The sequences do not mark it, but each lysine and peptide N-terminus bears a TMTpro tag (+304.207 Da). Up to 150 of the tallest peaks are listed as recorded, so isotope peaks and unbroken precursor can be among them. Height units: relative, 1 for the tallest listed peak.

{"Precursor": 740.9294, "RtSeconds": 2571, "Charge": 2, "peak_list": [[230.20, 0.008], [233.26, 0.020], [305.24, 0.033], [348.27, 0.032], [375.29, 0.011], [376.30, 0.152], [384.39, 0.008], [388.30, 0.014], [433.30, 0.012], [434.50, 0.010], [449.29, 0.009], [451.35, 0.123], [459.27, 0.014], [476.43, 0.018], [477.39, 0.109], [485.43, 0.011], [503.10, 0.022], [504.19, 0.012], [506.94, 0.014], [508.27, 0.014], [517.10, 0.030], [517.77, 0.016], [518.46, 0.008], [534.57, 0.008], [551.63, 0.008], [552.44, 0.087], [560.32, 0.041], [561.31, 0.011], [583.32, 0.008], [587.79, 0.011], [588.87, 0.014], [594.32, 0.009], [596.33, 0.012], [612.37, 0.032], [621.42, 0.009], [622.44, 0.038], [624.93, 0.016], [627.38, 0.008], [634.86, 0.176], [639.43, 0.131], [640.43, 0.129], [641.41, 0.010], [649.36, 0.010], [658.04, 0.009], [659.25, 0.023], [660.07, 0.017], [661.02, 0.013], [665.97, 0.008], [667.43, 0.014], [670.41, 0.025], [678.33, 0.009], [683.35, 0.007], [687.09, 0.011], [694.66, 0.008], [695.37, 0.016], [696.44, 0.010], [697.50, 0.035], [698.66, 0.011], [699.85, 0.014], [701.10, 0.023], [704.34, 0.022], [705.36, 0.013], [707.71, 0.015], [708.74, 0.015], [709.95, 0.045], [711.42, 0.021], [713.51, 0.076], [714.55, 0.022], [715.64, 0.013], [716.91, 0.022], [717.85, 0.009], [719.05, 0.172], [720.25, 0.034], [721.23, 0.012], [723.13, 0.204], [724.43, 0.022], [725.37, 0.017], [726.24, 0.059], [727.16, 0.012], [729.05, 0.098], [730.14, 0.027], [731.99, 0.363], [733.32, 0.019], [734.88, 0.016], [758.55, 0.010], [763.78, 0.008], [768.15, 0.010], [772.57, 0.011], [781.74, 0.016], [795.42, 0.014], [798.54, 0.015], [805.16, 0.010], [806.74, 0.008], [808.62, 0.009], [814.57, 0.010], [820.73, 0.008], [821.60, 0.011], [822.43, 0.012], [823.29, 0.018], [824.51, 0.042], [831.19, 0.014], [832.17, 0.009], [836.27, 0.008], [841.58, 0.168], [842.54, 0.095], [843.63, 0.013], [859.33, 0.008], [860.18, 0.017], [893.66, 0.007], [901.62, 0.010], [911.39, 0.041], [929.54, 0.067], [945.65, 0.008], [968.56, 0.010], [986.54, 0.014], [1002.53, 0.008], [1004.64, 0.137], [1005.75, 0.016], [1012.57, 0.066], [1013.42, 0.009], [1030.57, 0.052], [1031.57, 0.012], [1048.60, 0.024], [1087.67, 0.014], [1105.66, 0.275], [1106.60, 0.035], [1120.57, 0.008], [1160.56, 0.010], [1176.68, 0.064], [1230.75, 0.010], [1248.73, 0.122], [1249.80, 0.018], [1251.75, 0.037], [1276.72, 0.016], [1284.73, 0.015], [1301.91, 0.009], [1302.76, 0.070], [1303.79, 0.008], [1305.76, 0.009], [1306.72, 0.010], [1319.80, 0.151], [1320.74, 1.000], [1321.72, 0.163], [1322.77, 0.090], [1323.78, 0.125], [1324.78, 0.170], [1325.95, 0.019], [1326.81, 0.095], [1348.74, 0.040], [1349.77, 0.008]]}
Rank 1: ATYTTSTK [firm, 98%]
Precursor error: +0.8 ppm | Matched intensity: 33% | Backbone bonds with an ion: 6 of 7 | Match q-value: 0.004 | From protein: Terribly reduced optic lobes, isoform BD (trol, A0ACD4DAU3) | Location: 2216-2223 | Measured neutral mass: 1479.844 Da
Fragment annotation: precursor-H2O++ = 731.99, y(7)+ = 1105.66, y(5)+ = 841.58, b(1)+ = 376.30, y(6)+ = 1004.64, y(3)+ = 639.43, b(3)+ = 640.43, y(1)+ = 451.35, b(2)+ = 477.39, b(5)+ = 842.54, y(2)+ = 552.44, a(4)+ = 713.51, b(6)+ = 929.54, b(7)-H2O+ = 1012.57, b(7)+ = 1030.57, y(7)+ isotope = 1106.60, a(1)+ = 348.27, a(3)+ = 612.37, b(4)-NH3+ = 724.43, y(6)+ isotope = 1005.75, b(5)+ isotope = 843.63, b(7)+ isotope = 1031.57, b(3)+ isotope = 641.41, b(7)-H2O+ isotope = 1013.42

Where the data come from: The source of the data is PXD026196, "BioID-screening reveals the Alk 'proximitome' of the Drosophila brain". The sample derives from Drosophila melanogaster. Recorded for this sample: material: larval brain; extract: streptavidin pull-down of biotinylated proteins. Digestion protease: trypsin. Which instrument and fragmentation? Orbitrap Fusion Lumos and CID. The fragment scans are low resolution (about ±0.5 m/z).